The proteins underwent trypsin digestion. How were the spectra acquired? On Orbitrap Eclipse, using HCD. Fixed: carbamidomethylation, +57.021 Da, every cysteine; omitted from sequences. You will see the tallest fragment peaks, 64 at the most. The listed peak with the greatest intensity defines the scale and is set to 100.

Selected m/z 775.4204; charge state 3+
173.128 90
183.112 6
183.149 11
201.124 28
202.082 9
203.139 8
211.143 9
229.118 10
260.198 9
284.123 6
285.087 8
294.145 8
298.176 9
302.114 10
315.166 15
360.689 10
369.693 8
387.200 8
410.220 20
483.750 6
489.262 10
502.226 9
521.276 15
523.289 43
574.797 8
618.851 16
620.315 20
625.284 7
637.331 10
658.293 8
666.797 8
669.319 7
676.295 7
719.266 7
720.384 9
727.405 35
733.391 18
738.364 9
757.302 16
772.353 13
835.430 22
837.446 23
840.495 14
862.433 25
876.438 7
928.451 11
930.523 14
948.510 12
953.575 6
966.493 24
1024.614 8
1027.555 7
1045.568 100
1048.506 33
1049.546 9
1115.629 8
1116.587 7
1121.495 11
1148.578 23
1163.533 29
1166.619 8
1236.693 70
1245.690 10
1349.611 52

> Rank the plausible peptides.
1) PLSPNQTVELSLPLNTVGSVMK 99%

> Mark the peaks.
[(521.276, "y5"), (835.430, "y8"), (948.510, "y9"), (1045.568, "y10"), (523.289, "y10²⁺"), (1245.690, "y12"), (211.143, "b2"), (298.176, "b3"), (637.331, "b6"), (738.364, "b7"), (837.446, "b8"), (966.493, "b9"), (1166.619, "b11"), (930.523, "y9-H2O"), (1027.555, "y10-H2O"), (620.315, "b6-NH3"), (1148.578, "b11-H2O"), (183.149, "a2"), (315.166, "internal-NTV"), (669.319, "internal-PNQTVE")]

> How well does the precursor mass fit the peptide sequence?
The calculated value is m/z 775.4225, and the resulting error is -2.7 ppm.